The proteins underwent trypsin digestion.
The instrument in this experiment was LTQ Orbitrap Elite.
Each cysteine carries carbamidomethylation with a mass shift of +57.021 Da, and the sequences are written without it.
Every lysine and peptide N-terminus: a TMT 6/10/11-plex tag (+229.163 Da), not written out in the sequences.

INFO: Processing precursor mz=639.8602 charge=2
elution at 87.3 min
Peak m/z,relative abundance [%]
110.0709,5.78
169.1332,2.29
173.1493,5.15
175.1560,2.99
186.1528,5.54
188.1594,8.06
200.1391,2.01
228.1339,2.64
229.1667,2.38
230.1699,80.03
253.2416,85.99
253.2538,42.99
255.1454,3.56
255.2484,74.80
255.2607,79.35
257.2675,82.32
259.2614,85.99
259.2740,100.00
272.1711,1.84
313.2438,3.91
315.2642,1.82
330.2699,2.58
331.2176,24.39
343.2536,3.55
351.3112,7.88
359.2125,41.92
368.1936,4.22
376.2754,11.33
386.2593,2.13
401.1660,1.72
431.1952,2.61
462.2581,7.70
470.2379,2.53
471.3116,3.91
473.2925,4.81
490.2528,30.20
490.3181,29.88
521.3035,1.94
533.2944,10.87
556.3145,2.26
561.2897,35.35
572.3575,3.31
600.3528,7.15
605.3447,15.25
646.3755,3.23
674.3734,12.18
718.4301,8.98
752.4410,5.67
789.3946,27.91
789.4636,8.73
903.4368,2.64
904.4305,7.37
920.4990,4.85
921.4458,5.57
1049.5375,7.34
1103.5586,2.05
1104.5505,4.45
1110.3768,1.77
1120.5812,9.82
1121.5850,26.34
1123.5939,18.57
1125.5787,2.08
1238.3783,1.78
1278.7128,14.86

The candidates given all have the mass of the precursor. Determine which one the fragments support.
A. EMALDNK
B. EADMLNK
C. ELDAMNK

Choose A, EMALDNK.

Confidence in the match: 0.98
Assignments:
376.28 → y(1)
490.32 → y(2)
605.34 → y(3)
718.43 → y(4)
789.46 → y(5)
920.50 → y(6)
359.21 → b(1)
490.25 → b(2)
561.29 → b(3)
674.37 → b(4)
789.39 → b(5)
903.44 → b(6)
473.29 → y(2)-NH3
331.22 → a(1)
462.26 → a(2)
533.29 → a(3)
646.38 → a(4)
1278.71 → p
431.20 → int(MALD)
230.17 → whole tag